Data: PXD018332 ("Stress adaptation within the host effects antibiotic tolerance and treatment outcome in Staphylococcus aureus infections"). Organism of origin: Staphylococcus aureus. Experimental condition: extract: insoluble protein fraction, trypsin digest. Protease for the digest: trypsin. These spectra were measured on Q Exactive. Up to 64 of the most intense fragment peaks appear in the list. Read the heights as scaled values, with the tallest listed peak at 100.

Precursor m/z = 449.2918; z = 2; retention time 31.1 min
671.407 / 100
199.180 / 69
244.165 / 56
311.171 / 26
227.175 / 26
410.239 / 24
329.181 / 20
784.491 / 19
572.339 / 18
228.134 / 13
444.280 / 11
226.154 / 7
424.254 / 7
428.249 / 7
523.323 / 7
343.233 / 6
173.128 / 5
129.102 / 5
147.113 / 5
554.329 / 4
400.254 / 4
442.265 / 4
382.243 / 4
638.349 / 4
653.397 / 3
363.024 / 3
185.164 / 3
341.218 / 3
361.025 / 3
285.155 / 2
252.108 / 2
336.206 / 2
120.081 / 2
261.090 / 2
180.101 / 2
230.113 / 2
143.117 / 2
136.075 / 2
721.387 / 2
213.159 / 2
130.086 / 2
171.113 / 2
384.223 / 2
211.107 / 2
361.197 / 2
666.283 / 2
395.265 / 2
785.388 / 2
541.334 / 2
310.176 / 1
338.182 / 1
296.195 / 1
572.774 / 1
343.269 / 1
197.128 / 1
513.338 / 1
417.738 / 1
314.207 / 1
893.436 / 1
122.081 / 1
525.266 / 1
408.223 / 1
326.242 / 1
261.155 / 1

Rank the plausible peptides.
1. IIVQTVPK 99%

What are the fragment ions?
147.113 y(1) | 244.165 y(2) | 343.233 y(3) | 444.280 y(4) | 572.339 y(5) | 671.407 y(6) | 336.206 y(6)²⁺ | 784.491 y(7) | 227.175 b(2) | 326.242 b(3) | 129.102 y(1)-H2O | 130.086 y(1)-NH3 | 226.154 y(2)-H2O | 554.329 y(5)-H2O | 653.397 y(6)-H2O | 199.180 a(2) | 185.164 internal IV-CO | 197.128 internal VP | 213.159 internal IV | 228.134 internal VQ | 230.113 internal QT | 311.171 internal VQT-H2O | 329.181 internal VQT | 341.218 internal IVQ | 428.249 internal VQTV | 442.265 internal IVQT